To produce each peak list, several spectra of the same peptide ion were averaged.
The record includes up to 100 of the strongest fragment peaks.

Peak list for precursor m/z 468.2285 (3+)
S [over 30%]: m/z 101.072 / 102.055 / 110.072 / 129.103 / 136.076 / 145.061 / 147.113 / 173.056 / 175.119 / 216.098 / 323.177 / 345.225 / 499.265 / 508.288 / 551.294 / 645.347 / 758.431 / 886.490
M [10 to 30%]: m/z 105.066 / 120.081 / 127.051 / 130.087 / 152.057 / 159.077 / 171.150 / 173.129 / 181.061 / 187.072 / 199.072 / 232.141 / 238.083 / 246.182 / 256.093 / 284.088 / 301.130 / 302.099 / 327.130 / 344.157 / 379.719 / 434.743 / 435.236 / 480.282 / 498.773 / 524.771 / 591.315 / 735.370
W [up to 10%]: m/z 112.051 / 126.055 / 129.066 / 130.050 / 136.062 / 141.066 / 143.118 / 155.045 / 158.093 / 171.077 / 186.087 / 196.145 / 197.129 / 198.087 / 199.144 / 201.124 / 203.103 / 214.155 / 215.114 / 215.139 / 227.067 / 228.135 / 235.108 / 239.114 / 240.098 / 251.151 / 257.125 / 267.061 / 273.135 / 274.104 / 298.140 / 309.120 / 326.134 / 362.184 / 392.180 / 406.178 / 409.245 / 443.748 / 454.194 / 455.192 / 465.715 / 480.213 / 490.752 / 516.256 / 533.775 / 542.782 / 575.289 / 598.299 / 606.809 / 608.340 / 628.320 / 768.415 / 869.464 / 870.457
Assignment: DGESQQIHYIGR (firm)
Cleavages seen: 9 of 11
Peak labels:
mz,ion
645.35,y5
508.29,y4
173.06,b2
136.08,imm. Y
145.06,a2
758.43,y6
102.06,imm. E
110.07,imm. H
175.12,y1
323.18,y5(2+)
499.27,y8-NH3(2+)
101.07,imm. Q
551.29,y9(2+)
886.49,y7
345.23,y3
216.10,int SQ
232.14,y2
344.16,int SQQ
435.24,y7-NH3(2+)
187.07,int GE
284.09,b3-H2O
301.13,int HY
159.08,int GE-CO
379.72,y6(2+)
302.10,b3
155.05,b2-H2O
158.09,y1-NH3
542.78,y9-NH3(2+)
251.15,int IH
869.46,y7-NH3
606.81,y10-H2O(2+)
257.13,int QQ
628.32,y5-NH3
215.11,y2-NH3
443.75,y7(2+)
870.46,y7-NH3 iso1
198.09,int SQ-H2O
274.10,a3
273.14,int HY-CO

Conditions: The sample was obtained from Escherichia coli. The technique used to fragment the peptides was HCD.